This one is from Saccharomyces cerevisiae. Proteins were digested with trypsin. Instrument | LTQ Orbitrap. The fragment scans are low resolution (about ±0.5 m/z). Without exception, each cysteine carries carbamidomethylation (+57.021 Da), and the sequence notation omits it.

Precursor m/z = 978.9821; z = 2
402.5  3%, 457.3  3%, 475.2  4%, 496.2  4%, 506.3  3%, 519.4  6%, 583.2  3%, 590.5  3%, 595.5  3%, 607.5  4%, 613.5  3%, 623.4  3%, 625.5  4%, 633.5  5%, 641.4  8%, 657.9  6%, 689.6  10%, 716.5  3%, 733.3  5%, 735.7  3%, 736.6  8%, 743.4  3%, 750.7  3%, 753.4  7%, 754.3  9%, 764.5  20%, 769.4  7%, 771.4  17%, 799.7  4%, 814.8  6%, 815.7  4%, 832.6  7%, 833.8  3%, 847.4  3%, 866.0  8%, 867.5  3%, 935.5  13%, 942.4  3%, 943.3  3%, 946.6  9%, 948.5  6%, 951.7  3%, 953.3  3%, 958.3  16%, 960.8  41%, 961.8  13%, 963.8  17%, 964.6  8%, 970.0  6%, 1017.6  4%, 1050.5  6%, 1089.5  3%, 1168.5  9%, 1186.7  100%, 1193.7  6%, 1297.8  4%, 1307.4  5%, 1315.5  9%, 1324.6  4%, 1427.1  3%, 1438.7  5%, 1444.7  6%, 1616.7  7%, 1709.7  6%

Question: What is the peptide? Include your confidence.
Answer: LLNGDEEPLPDMNTGITK [0.99]

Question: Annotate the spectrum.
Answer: 496.2 [b5-NH3+] | 519.4 [y5+] | 633.5 [y6+] | 743.4 [a7+] | 753.4 [b7-H2O+] | 754.3 [b7-NH3+] | 764.5 [y7+] | 771.4 [b7+] | 866.0 [y16++] | 970.0 [precursor-H2O++] | 1050.5 [a10+] | 1089.5 [y10+] | 1168.5 [y11-H2O+] | 1186.7 [y11+] | 1193.7 [b11+] | 1324.6 [b12+] | 1438.7 [b13+] | 1444.7 [y13+] | 1616.7 [y15+]

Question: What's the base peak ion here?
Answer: m/z 1186.7: y11+, the last 11 residues (PLPDMNTGITK), charge 1+.

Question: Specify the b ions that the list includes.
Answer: b7, b11, b12 and b13.

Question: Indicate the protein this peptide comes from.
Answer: Tricalbin-2 (TCB2, P48231), residues 507 to 524.